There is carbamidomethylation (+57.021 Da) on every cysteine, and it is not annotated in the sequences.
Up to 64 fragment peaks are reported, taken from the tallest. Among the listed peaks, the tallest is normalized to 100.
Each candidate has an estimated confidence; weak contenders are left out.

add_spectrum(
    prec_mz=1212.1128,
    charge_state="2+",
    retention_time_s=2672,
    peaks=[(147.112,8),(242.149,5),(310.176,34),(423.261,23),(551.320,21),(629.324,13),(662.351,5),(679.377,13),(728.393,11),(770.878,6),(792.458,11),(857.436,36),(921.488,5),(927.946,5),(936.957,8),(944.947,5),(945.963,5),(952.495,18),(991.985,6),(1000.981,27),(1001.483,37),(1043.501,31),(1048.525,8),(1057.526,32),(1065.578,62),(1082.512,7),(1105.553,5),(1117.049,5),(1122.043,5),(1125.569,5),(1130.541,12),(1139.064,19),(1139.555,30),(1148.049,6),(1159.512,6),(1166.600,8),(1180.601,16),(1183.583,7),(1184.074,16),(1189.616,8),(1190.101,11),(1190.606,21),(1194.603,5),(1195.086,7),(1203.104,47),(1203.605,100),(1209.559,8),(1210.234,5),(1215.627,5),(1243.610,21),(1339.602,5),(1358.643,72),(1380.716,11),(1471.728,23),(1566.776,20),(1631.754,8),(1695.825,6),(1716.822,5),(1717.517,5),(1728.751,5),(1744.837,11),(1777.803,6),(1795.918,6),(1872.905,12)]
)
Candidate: ITREEVEGESLDLCLQQLYK
Certainty: 99%
PTMs: only the fixed ones | Formula: C104H171N27O37S | Precursor neutral mass: 2422.211 Da
Explained peaks: y1 147.112, int. LQ 242.149, y2 310.176, y3 423.261, y4 551.320, b5 629.324, y5-NH3 662.351, y5 679.377, b6 728.393, y6 792.458, b7 857.436, b16-H2O++ 927.946, b16++ 936.957, y7 952.495, b17-H2O++ 991.985, b17++ 1000.981, b17++ isotope 1001.483, b9 1043.501, b18-H2O++ 1048.525, b18++ 1057.526, y8 1065.578, b10 1130.541, b19++ 1139.064, y9 1180.601, parent-H2O++ 1203.104, parent-NH3++ 1203.605, a11 1215.627, b11 1243.610, b12 1358.643, y11 1380.716, b13 1471.728, y13 1566.776, b14 1631.754, y14 1695.825, b15 1744.837, b16 1872.905

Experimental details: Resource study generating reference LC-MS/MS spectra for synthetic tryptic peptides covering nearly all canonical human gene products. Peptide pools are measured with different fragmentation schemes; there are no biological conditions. Conditions of this sample: run type: standard. Fragmentation type: HCD. These are synthetic peptides, not a digest.